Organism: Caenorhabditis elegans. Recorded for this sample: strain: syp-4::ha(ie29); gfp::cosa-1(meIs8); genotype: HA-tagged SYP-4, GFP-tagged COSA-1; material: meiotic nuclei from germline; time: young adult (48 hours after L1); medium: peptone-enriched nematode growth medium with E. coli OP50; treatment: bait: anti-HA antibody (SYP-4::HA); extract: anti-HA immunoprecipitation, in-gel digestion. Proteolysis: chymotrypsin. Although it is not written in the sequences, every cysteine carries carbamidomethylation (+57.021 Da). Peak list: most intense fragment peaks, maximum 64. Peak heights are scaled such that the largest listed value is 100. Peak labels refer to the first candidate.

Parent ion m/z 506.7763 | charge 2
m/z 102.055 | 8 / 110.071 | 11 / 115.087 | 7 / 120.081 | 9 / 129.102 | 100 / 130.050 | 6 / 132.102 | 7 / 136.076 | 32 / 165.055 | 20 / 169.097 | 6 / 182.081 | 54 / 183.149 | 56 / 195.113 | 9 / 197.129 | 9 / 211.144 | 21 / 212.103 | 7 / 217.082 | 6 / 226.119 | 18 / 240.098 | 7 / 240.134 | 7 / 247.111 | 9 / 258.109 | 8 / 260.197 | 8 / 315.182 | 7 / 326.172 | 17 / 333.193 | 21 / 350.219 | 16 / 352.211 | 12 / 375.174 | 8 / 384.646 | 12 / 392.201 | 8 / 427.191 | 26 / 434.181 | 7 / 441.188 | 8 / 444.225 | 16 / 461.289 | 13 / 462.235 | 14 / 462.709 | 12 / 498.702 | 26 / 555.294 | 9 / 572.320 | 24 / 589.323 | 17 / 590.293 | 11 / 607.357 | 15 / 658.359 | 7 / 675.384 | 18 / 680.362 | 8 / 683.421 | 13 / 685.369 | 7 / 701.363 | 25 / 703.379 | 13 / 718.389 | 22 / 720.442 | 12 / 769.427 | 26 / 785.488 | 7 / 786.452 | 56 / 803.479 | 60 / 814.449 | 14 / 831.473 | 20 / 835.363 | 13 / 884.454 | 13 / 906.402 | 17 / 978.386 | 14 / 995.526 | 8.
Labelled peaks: 182.081 y1 +Y | 680.362 y5 | 884.454 y7 +GF | 333.193 b3 +KGF | 461.289 b4 +K | 718.389 b6 +EQ | 831.473 b7 +L | 169.097 b2-NH3 | 315.182 b3-H2O | 572.320 b5-H2O | 701.363 b6-NH3 | 814.449 b7-NH3 | 803.479 a7 | 462.235 int GFKE | 102.055 Imm-E | 120.081 Imm-F | 136.076 Imm-Y
Rank 1: KGFKEQLY 99%
Formula: C48H73N11O13 | Calculated mass: 1011.5389 Da | Intensity explained: 32% | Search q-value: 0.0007 | Measured neutral mass: 1011.538 Da